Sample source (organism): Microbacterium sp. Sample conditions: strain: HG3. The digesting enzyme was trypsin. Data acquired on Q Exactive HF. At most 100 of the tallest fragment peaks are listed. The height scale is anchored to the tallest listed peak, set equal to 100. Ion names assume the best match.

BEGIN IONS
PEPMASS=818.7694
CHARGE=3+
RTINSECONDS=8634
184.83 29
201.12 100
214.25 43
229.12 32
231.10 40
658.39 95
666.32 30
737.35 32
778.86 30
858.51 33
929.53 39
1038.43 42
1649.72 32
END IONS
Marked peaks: y6 (658.39); y8 +TV (858.51); y9 +A (929.53); b2 +TE (231.10)
Putative peptide: TEVATTPAAEGPMAVVATVVALAER
Chance of being right: 0.60
Competing matches: none close
Observed mass: 2453.286 Da